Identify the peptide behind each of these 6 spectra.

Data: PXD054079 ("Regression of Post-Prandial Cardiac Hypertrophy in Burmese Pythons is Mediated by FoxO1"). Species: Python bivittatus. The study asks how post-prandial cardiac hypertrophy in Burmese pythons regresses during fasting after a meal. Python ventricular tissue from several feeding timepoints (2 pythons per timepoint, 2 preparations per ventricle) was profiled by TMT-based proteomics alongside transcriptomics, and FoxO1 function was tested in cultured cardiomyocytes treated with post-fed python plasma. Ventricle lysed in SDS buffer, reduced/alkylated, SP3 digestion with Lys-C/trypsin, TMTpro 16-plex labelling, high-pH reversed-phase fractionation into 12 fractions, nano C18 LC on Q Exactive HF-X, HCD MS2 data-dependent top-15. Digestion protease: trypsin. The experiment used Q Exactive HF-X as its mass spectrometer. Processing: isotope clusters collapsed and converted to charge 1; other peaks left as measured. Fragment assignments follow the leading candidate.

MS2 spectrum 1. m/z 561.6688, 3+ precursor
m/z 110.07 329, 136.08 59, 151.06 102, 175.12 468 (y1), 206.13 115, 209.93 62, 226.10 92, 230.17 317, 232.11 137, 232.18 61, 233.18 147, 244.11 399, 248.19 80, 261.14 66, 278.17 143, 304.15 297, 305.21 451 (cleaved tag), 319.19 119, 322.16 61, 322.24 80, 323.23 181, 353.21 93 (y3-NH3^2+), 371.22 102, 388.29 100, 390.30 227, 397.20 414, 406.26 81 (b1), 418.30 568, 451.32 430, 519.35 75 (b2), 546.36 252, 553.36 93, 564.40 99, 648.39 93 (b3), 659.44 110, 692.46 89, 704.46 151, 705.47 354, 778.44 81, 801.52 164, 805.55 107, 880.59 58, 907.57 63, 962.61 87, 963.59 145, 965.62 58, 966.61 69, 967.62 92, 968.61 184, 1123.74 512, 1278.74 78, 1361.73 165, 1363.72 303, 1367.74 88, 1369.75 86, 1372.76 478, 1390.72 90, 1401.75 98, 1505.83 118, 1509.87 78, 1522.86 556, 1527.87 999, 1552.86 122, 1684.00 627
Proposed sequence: [TMTpro]-TLEEALK[TMTpro]DR (confidence 90%)
Modifications: a TMTpro tag on the N-terminus and a TMTpro tag on K7 | Elemental formula: C61[13C]14H129N15[15N]4O23 | Monoisotopic mass: 1681.9860 Da | Precursor error: -0.8 ppm | From protein: MICOS complex subunit MIC60 (IMMT, A0A9F2RAL8) | Precursor neutral mass: 1681.985 Da

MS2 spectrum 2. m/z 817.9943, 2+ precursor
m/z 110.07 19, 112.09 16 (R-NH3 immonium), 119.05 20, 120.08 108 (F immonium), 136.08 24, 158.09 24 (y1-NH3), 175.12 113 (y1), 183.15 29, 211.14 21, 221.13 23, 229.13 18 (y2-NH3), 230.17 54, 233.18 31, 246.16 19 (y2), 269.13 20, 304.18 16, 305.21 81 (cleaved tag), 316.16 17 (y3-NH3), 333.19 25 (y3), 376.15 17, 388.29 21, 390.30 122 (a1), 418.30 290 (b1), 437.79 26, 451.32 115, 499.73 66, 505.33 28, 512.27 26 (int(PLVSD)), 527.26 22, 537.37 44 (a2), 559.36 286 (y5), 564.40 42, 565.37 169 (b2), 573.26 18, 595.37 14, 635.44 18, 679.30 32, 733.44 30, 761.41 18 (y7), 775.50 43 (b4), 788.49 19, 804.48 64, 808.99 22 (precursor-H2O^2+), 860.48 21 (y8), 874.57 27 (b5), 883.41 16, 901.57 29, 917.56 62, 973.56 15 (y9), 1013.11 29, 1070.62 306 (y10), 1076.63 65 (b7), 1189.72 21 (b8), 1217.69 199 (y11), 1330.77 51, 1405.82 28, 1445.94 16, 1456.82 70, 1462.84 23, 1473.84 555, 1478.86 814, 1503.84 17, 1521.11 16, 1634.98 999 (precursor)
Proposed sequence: [TMTpro]-LFPLVSDLLSAR (confidence 99%)
Modifications: a TMTpro tag on the N-terminus | Elemental formula: C70[13C]7H128N16[15N]2O20 | Monoisotopic mass: 1633.9728 Da | Precursor error: +0.8 ppm | From protein: Methyltransferase HEMK2 (N6AMT1, A0A9F2WJE0) | Precursor neutral mass: 1633.974 Da

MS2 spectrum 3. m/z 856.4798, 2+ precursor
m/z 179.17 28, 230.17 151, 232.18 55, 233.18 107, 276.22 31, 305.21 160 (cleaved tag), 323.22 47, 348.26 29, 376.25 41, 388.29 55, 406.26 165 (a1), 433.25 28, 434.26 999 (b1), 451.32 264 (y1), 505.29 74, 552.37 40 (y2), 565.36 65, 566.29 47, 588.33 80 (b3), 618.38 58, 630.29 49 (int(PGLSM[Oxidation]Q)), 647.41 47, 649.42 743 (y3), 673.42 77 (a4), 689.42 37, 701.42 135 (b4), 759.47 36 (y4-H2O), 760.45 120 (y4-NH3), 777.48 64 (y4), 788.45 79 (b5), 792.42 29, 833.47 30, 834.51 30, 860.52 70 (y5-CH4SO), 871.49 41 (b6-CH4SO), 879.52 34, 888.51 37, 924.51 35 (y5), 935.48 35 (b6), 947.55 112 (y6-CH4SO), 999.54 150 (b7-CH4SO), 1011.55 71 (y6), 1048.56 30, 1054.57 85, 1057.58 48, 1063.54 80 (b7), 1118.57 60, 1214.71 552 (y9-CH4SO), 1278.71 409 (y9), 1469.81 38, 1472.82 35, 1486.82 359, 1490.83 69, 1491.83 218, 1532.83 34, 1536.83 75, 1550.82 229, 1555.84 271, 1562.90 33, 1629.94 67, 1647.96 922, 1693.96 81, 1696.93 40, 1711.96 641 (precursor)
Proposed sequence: [TMTpro]-EPGLSM[Oxidation]QPTK[TMTpro] (confidence 99%)
Modifications: a TMTpro tag on the N-terminus, oxidation on M6 and a TMTpro tag on K10 | Elemental formula: C62[13C]14H128N14[15N]4O23S | Monoisotopic mass: 1710.9472 Da | Precursor error: -1.2 ppm | From protein: Protein TANC1 (TANC1, A0A9F2MX65) | Precursor neutral mass: 1710.945 Da

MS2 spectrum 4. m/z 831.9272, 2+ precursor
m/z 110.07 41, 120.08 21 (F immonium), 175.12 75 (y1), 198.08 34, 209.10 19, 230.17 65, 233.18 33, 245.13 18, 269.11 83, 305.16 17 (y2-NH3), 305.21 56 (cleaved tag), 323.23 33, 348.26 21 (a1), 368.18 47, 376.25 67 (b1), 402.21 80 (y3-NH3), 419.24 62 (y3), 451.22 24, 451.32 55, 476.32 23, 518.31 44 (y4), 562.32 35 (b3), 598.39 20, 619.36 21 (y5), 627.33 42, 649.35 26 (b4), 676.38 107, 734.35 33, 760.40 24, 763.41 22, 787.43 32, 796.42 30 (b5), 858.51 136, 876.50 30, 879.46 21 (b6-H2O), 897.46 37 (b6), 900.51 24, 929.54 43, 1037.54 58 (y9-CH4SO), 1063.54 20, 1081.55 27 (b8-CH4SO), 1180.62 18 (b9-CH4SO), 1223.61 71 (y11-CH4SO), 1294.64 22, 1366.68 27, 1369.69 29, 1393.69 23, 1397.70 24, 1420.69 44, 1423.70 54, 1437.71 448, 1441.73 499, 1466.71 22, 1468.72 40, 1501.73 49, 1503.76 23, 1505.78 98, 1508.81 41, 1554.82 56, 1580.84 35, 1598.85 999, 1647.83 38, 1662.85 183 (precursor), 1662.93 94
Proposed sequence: [TMTpro]-AGESFTM[Oxidation]TVPFR (confidence 90%)
Modifications: a TMTpro tag on the N-terminus and oxidation on M7 | Elemental formula: C68[13C]7H116N16[15N]2O22S | Monoisotopic mass: 1661.8408 Da | Precursor error: -0.6 ppm | From protein: Titin (TTN, A0A9F5I8Y1) | Precursor neutral mass: 1661.840 Da

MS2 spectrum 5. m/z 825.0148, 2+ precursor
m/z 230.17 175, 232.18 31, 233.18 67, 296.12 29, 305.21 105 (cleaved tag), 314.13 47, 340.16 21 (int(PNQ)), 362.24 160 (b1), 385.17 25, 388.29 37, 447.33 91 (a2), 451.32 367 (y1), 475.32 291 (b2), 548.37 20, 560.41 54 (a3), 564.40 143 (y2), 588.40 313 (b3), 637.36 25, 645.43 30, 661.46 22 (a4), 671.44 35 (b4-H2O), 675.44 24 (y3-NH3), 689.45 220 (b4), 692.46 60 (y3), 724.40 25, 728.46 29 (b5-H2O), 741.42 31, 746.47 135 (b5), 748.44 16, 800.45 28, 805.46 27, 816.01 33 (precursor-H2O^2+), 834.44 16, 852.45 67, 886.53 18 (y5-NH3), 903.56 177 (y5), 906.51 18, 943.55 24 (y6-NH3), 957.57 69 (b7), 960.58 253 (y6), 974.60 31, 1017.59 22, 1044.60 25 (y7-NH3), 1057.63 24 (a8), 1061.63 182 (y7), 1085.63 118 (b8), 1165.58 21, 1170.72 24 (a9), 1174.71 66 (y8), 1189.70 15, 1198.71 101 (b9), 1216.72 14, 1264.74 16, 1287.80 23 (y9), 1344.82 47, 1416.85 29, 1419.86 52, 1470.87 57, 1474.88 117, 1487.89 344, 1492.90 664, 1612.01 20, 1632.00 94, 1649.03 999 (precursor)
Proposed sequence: [TMTpro]-GLLTGPNQLK[TMTpro] (confidence 99%)
Modifications: a TMTpro tag on the N-terminus and a TMTpro tag on K10 | Elemental formula: C62[13C]14H131N15[15N]4O20 | Monoisotopic mass: 1648.0169 Da | Precursor error: -1.1 ppm | From protein: Phosphoglucomutase-like protein 5 (PGM5, A0A9F2WHC1) | Precursor neutral mass: 1648.015 Da

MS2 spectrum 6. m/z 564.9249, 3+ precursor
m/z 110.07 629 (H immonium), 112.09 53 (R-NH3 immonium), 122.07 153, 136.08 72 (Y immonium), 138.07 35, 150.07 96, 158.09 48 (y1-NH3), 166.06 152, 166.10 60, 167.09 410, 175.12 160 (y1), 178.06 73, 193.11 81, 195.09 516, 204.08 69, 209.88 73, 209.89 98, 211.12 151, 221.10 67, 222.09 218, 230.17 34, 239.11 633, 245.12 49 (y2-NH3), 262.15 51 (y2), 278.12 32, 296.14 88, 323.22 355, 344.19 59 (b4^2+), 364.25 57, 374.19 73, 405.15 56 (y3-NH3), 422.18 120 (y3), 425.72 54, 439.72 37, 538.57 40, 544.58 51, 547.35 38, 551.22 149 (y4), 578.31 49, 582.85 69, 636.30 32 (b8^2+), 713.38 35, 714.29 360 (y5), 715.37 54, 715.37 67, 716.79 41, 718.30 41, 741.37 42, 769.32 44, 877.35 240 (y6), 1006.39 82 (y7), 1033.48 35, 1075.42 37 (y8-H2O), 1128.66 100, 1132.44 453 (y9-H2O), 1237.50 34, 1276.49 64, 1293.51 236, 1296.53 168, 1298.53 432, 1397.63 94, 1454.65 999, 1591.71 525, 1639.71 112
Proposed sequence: [TMTpro]-THGSEYYEC[Carbamidomethyl]SR (confidence 99%)
Modifications: a TMTpro tag on the N-terminus and carbamidomethylation on C9 | Elemental formula: C65[13C]7H106N18[15N]2O25S | Monoisotopic mass: 1691.7534 Da | Precursor error: -0.3 ppm | From protein: E3 ubiquitin-protein ligase ARIH2 (ARIH2, A0A9F2R7P5) | Precursor neutral mass: 1691.753 Da